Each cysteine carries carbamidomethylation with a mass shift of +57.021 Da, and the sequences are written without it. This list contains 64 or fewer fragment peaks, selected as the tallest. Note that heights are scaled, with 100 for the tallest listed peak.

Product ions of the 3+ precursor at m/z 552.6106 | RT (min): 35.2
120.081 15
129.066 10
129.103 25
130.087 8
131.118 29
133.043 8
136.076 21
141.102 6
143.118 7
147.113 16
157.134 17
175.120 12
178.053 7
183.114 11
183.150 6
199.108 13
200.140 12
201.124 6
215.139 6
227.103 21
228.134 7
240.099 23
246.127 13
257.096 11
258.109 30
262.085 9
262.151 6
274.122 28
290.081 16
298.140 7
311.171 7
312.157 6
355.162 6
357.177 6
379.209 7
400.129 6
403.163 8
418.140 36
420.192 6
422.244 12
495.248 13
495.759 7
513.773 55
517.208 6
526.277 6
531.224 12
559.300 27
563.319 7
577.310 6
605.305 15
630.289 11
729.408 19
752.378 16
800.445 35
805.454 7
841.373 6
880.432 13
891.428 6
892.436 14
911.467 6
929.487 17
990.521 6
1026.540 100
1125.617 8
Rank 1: LCEQVPEAGIHFQK
Est. probability: 0.99
Calculated monoisotopic mass: 1654.8137 Da | Error: -2.3 ppm | Matched intensity: 71% | Cleavages seen: 10 of 13 | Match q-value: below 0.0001 | Order taken from the database: L1-C2, G9-I10, F12-Q13
Ion assignments: immonium F = 120.081 | int. AG = 129.066 | y1-H2O = 129.103 | y1-NH3 = 130.087 | immonium C(cam) = 133.043 | y1 = 147.113 | int. PE-CO = 199.108 | int. QV-CO = 200.140 | int. PE = 227.103 | int. QV = 228.134 | int. EQ-H2O = 240.099 | a2 = 246.127 | int. EQ = 258.109 | int. CE-CO = 262.085 | b2 = 274.122 | int. CE = 290.081 | int. PEA = 298.140 | int. PEAG = 355.162 | int. EQV = 357.177 | int. AGIH = 379.209 | int. CEQ-H2O = 400.129 | b3 = 403.163 | int. CEQ = 418.140 | y3 = 422.244 | y9++ = 513.773 | int. CEQV = 517.208 | int. IHFQ = 526.277 | b4 = 531.224 | y4 = 559.300 | int. PEAGIH = 605.305 | b5 = 630.289 | y6 = 729.408 | y7 = 800.445 | y8 = 929.487 | y9 = 1026.540 | y10 = 1125.617

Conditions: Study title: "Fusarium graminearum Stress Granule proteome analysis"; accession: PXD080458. Sample: Fusarium graminearum. Recorded for this sample: extract: stress granule-enriched fraction. The protease here was trypsin. Run on Q Exactive.